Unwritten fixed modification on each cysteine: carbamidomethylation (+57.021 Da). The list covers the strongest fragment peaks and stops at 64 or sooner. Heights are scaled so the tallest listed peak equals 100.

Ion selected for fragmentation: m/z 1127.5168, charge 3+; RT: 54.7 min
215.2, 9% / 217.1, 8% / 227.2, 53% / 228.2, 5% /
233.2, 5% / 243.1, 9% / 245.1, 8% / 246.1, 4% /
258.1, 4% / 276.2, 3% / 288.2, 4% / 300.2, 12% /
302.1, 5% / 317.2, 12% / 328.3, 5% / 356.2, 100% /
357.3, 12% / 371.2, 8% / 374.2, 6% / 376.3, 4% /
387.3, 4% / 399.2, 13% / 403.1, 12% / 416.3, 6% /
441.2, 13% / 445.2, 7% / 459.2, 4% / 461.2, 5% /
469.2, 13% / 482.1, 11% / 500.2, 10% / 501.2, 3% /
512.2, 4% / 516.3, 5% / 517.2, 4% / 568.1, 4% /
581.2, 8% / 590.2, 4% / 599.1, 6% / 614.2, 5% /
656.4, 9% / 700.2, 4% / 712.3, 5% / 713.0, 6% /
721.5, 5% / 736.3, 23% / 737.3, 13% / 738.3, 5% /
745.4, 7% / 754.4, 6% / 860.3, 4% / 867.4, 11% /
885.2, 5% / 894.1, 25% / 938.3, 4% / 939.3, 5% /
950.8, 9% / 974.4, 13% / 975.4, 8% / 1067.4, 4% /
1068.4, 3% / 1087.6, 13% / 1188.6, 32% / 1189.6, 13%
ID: FLDTYSHM[Oxidation]DTITLTGEDIPFEAMPAYEEK
ID confidence: probable, 90%
Mods: oxidation on M8
Chemical formula: C151H222N32O52S2
Mass error: +3.9 ppm
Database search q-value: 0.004
Protein match: Uric acid degradation bifunctional protein PucL (pucL, O32141)
Taxon: Bacillus subtilis
Neutral mass: 3379.529 Da
Order taken from the database: F1-D3, T4-T12, L13-I18, P19-F20, P24-A25, Y26-E27, E28-K29
Assignments:
mz,ion
233.2,a2
243.1,b2-H2O
258.1,y2-H2O
276.2,y2
376.3,b3
459.2,b4-H2O
568.1,y4
656.4,y11 2+
721.5,b12 2+
736.3,y6
737.3,y6 13C
867.4,y7
938.3,y8
1067.4,y9

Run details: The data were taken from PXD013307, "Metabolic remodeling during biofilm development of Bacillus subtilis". The biological material was derived from Bacillus subtilis subsp. subtilis NCIB 3610 = ATCC 6051 = DSM 10. Conditions of this sample: strain: NCIB 3610; material: pellicle biofilm cells; time: 32 h. Digest: trypsin. Precursors were fragmented using HCD. Low-resolution MS/MS; allow 0.5 m/z on fragment masses.